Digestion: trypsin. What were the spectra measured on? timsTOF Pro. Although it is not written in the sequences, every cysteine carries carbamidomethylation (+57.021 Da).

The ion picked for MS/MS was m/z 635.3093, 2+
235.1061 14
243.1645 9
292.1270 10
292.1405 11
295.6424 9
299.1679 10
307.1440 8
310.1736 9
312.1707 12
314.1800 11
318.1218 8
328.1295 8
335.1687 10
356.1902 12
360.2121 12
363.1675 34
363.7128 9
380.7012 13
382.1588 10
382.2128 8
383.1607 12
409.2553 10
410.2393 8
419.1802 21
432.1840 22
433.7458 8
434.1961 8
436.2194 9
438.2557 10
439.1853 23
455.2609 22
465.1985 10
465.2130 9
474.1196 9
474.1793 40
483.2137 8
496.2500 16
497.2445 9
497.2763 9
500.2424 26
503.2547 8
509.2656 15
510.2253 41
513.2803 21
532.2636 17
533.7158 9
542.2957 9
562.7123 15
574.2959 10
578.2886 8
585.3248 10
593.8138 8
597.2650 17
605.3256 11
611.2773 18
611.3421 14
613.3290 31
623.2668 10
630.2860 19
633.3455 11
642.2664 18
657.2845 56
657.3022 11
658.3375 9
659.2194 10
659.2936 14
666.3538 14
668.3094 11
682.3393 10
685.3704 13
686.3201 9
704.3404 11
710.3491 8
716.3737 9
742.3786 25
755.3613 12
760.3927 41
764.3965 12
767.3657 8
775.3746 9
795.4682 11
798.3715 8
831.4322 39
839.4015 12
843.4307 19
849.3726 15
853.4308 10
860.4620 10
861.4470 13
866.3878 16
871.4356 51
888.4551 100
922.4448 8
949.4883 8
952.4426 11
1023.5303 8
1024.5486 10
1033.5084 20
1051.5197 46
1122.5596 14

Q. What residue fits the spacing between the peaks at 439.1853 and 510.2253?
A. A residue mass of 71.0371, that of alanine (A), matches the observed gap of 71.0400.

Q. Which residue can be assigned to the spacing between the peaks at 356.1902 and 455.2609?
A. Delta = 99.0707; match: valine (V) (residue mass 99.0684).

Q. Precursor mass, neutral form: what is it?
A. The expression (m/z − 1.00728) × 2 evaluates to 1268.604 Da.

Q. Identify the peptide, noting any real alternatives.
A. IANGVSAFAGYAE
Estimated probability: 99%
Other candidates: none

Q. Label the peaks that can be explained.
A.
382.1588,y3 +YAE
439.1853,y4 +G
510.2253,y5 +A
657.2845,y6 +F
299.1679,b3 +IAN
356.1902,b4 +G
455.2609,b5 +V
542.2957,b6 +S
613.3290,b7 +A
760.3927,b8 +F
831.4322,b9 +A
888.4551,b10 +G
1051.5197,b11 +Y
1122.5596,b12 +A
742.3786,b8-H2O
871.4356,b10-NH3
1033.5084,b11-H2O
860.4620,a10
1023.5303,a11
292.1270,int. AGY
363.1675,int. AGYA